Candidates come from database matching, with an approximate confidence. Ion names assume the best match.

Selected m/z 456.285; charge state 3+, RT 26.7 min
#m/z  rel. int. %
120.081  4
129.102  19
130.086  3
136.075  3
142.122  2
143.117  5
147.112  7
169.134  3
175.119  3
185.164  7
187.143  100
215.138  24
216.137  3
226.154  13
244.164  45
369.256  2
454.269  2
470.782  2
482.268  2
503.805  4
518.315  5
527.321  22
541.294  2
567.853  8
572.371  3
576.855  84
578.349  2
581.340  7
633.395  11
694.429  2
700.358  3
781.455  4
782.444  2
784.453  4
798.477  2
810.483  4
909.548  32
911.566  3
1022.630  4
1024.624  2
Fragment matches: 147.112 (y1), 244.164 (y2), 572.371 (y5), 784.453 (y7), 470.782 (y8++), 527.321 (y9++), 576.855 (y10++), 633.395 (y11++), 215.138 (b2), 129.102 (y1-H2O), 130.086 (y1-NH3), 226.154 (y2-H2O), 518.315 (y9-H2O++), 567.853 (y10-H2O++), 187.143 (a2), 369.256 (int. VLR), 482.268 (int. LRPD), 541.294 (int. PDISK)
Matches: {"TLVLRPDISKPK": 0.99}
Modified residues: none | Formula: C62H111N17O17 | Calculated mass: 1365.8344 Da | Intensity explained: 77% | Bond coverage: 8 of 11 | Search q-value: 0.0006 | Protein: Sidoreflexin (sfxn-1.5, Q22161) | Species: Caenorhabditis elegans | Measured neutral mass: 1365.833 Da | Order not fixed by the main ion series: P6-D7, I8-K10

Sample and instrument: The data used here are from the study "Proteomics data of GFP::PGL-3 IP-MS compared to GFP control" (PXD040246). The sample was taken from Caenorhabditis elegans. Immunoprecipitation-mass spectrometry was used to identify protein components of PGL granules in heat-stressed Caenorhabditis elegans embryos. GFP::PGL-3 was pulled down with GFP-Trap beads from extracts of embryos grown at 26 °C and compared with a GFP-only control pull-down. Protein cleavage by trypsin. Instrument used: Orbitrap Exploris 480. Fragmentation used: HCD.